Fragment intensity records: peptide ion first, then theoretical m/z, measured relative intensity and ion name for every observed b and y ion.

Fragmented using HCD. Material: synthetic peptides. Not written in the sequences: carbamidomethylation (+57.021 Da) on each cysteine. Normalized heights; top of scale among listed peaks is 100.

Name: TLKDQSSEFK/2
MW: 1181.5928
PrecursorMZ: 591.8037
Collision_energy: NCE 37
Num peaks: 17
147.113 42 y1
215.139 18 b2
294.181 69 y2
343.234 2 b3
423.224 8 y3
458.261 8 b4
484.738 46 y8++
510.256 20 y4
541.280 8 y9++
586.320 3 b5
597.288 31 y5
725.346 32 y6
760.384 3 b7
840.373 100 y7
889.426 4 b8
968.468 77 y8
1081.552 4 y9

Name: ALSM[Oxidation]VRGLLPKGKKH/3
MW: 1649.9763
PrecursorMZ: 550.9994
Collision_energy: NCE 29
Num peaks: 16
156.077 100 y1
185.128 18 b2
284.172 7 y2
347.722 64 y6++
404.264 7 y7++
422.739 7 b8++
469.288 14 y4
597.383 11 y5
684.413 18 b13++
690.419 4 y12++
694.436 46 y6
733.935 89 y13++
748.461 75 b14++
790.477 7 y14++
844.471 21 b8
957.555 36 b9

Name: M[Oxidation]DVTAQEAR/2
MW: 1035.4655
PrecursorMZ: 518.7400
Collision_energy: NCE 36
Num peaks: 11
175.119 16 y1
246.156 10 y2
252.132 3 y4++
263.070 38 b2
362.138 21 b3
375.199 6 y3
503.257 15 y4
574.294 34 y5
675.342 100 y6
774.410 26 y7
889.437 14 y8

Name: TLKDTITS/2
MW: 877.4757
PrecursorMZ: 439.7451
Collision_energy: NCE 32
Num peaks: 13
106.050 65 y1
207.098 100 y2
215.139 27 b2
280.158 3 b5++
336.700 2 b6++
343.234 6 b3
387.224 6 b7++
458.261 67 b4
559.309 75 b5
664.351 27 y6
672.393 47 b6
773.440 4 b7
777.435 2 y7

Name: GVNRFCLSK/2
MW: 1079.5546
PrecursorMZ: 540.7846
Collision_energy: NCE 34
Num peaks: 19
147.113 85 y1
157.097 20 b2
234.145 100 y2
271.140 3 b3
347.229 20 y3
367.674 17 b6++
424.216 3 b7++
427.241 34 b4
462.740 10 y7++
467.732 8 b8++
507.260 11 y4
512.274 7 y8++
574.310 29 b5
654.328 10 y5
734.340 94 b6
810.429 6 y6
847.424 69 b7
924.472 30 y7
934.456 61 b8

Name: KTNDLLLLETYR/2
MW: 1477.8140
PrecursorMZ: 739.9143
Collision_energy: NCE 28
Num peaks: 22
175.119 13 y1
230.150 18 b2
338.182 6 y2
344.193 8 b3
439.230 29 y3
459.220 50 b4
568.273 40 y4
572.304 24 b5
675.867 3 y11++
681.357 70 y5
685.388 35 b6
794.441 100 y6
798.472 27 b7
907.525 91 y7
911.556 15 b8
1020.609 64 y8
1040.599 11 b9
1135.636 23 y9
1141.646 4 b10
1249.679 63 y10
1304.710 3 b11
1350.726 86 y11

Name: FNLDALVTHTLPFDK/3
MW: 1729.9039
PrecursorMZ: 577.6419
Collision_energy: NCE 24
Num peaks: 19
147.113 3 y1
262.119 51 b2
262.140 1 y2
375.203 6 b3
429.229 3 y7++
479.753 6 y8++
490.230 2 b4
506.261 14 y4
529.287 13 y9++
585.830 15 y10++
619.345 2 y5
621.348 43 y11++
678.862 57 y12++
720.393 5 y6
735.404 100 y13++
792.425 36 y14++
857.452 4 y7
958.499 8 y8
1057.568 4 y9

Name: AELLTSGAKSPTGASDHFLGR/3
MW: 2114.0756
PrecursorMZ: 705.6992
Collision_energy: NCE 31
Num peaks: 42
175.119 6 y1
201.087 90 b2
232.140 9 y2
314.171 86 b3
315.180 20 y5++
345.224 10 y3
372.693 4 y6++
416.209 7 y7++
427.255 8 b4
451.728 5 y8++
480.238 6 y9++
492.293 17 y4
528.303 5 b5
530.762 4 y10++
579.289 20 y11++
615.335 2 b6
622.805 22 y12++
629.352 41 y5
672.356 1 b7
686.852 18 y13++
722.371 9 y14++
743.393 2 b8
744.379 9 y6
750.881 25 y15++
794.397 47 y16++
812.402 3 b17++
831.411 16 y7
844.921 100 y17++
871.488 1 b9
885.936 1 b18++
901.463 44 y18++
902.448 10 y8
942.479 2 b19++
958.005 19 y19++
958.520 20 b10
959.469 20 y9
1022.527 1 y20++
1060.517 12 y10
1157.570 63 y11
1244.602 35 y12
1372.697 3 y13
1486.738 3 b16

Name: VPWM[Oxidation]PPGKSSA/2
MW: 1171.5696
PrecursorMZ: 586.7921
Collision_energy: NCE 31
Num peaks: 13
177.087 5 y2
197.128 11 b2
264.119 7 y3
383.208 11 b3
498.752 6 b9++
530.243 18 b4
537.258 49 y10++
546.288 11 y6
643.341 100 y7
781.370 4 b7
790.376 17 y8
909.465 7 b8
976.456 12 y9

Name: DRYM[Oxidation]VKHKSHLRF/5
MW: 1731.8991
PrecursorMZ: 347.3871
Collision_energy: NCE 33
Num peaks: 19
166.086 9 y1
218.139 2 y3++
272.135 100 b2
286.669 34 y4++
308.844 19 y7+++
322.187 52 y2
330.185 18 y5++
351.542 8 y8+++
384.565 10 y9+++
394.232 27 y6++
435.199 49 b3
435.271 81 y3
462.762 78 y7++
526.809 16 y8++
572.330 35 y4
582.234 3 b4
659.362 72 y5
787.457 32 y6
924.516 6 y7

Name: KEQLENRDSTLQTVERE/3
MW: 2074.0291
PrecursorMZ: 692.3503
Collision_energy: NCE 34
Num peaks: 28
148.060 5 y1
258.145 12 b2
304.162 22 y2
386.203 5 b3
433.204 9 y3
449.741 1 b7++
507.254 7 b8++
532.273 12 y4
550.770 2 b9++
589.288 1 y10++
601.294 9 b10++
628.330 4 b5
633.320 37 y5
657.836 8 b11++
667.339 7 y11++
721.865 5 b12++
724.360 43 y12++
742.373 1 b6
761.379 30 y6
772.389 3 b13++
788.882 33 y13++
845.424 49 y14++
874.463 12 y7
909.453 88 y15++
973.974 100 y16++
1062.543 11 y9
1177.570 4 y10
1314.665 2 b11